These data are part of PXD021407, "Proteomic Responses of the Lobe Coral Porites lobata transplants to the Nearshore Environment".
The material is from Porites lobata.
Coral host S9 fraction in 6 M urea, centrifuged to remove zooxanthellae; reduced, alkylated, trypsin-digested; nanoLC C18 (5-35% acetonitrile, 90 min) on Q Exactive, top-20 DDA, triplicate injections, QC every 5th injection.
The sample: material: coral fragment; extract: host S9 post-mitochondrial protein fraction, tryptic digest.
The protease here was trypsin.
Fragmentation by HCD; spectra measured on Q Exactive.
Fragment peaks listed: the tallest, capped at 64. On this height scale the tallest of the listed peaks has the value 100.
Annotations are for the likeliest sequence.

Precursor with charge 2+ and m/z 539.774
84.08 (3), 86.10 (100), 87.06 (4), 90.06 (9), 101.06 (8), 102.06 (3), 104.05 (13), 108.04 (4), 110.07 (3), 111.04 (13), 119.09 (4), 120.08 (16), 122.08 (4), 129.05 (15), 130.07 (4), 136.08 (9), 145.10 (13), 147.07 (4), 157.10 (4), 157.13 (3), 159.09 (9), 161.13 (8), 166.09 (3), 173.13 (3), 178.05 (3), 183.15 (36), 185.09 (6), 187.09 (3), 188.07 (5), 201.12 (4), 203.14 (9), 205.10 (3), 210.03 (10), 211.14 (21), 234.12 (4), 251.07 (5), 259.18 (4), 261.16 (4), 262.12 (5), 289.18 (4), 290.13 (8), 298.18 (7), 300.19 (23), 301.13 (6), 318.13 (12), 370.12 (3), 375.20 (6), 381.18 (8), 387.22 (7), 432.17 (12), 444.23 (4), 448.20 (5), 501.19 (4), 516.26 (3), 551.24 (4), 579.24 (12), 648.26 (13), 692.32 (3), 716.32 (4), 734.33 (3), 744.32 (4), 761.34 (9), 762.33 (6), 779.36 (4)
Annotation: immonium L/I = 86.10, immonium N = 87.06, y1 = 90.06, immonium M = 104.05, immonium F = 120.08, internal SP-28 = 157.10, immonium W = 159.09, internal LS-28 = 173.13, internal PI-28 = 183.15, internal SP = 185.09, internal LS = 201.12, y2 = 203.14, internal PI = 211.14, internal NF-28 = 234.12, internal FL = 261.16, internal NF = 262.12, a2 = 290.13, internal LSP = 298.18, y3 = 300.19, internal WN = 301.13, b2 = 318.13, internal NFL = 375.20, y4 = 387.22, b3 = 432.17, internal WNF = 448.20, a4 = 551.24, b4 = 579.24, b5 = 692.32, b6-18 = 761.34, b6-17 = 762.33, b6 = 779.36
Best candidate: MWNFLSPIA
Conf.: high
Could also be: nothing close
PTMs: none | Explained intensity: 67% | Backbone bonds with an ion: 7 of 8 | Neutral mass: 1077.533 Da | Cleavage: one end was not made by the enzyme | Residues whose order the peaks leave open: M1-W2